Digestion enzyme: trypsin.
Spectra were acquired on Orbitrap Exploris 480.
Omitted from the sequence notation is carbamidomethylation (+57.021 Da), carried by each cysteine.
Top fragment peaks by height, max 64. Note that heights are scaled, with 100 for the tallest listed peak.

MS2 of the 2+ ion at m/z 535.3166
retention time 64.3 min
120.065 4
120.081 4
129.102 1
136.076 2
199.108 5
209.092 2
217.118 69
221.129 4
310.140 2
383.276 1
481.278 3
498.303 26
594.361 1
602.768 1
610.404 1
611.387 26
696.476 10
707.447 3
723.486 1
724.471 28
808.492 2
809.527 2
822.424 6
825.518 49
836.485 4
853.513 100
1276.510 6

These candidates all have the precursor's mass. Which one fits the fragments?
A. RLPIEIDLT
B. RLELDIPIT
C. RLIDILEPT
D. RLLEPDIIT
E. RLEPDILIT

RLIDILEPT, option C. The b and y ions that match come to 1 for A, 1 for B, 7 for C, 2 for D and 1 for E.

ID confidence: 99%
Annotated peaks:
m/z 120.065: y1
m/z 217.118: y2
m/z 383.276: b3
m/z 498.303: b4
m/z 611.387: b5
m/z 724.471: b6
m/z 853.513: b7
m/z 199.108: y2-18
m/z 481.278: b4-17
m/z 594.361: b5-17
m/z 707.447: b6-17
m/z 836.485: b7-17
m/z 696.476: a6
m/z 825.518: a7